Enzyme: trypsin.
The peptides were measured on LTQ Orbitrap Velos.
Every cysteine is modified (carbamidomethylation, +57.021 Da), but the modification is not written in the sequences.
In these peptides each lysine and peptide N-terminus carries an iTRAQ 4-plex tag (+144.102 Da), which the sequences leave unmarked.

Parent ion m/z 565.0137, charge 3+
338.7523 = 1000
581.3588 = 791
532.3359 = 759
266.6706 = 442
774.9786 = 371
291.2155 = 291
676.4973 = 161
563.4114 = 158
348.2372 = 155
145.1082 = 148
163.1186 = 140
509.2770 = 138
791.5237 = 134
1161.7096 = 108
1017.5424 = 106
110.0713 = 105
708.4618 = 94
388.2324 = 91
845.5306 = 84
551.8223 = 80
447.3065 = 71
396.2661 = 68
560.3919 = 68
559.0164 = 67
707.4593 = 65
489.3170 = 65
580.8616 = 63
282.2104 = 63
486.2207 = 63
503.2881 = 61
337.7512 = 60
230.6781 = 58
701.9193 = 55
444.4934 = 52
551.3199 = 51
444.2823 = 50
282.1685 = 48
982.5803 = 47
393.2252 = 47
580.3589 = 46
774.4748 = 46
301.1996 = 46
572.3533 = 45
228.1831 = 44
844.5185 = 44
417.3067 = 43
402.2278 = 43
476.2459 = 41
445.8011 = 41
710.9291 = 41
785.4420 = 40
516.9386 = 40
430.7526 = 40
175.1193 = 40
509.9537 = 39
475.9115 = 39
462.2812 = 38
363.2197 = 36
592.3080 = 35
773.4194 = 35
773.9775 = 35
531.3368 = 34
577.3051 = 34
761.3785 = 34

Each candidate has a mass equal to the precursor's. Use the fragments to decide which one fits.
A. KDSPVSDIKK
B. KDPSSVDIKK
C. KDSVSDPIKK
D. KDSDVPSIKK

Choice B (KDPSSVDIKK). Matched b and y ions stand at 16 for A, 18 for B, 13 for C and 13 for D.

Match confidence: 99%
Fragment matches: y1 = 291.2155, y2 = 563.4114, y2^2 = 282.2104, y3 = 676.4973, y3^2 = 338.7523, y4 = 791.5237, y4^2 = 396.2661, y5^2 = 445.8011, y6^2 = 489.3170, y8 = 1161.7096, y8^2 = 581.3588, b1 = 417.3067, b2 = 532.3359, b2^2 = 266.6706, b5^2 = 402.2278, b7 = 1017.5424, b7^2 = 509.2770, b9^2 = 701.9193, y8-H2O^2 = 572.3533, b5-H2O = 785.4420, b5-H2O^2 = 393.2252, precursor-H2O^3 = 559.0164, int(PSSVD) = 486.2207, intact tag = 145.1082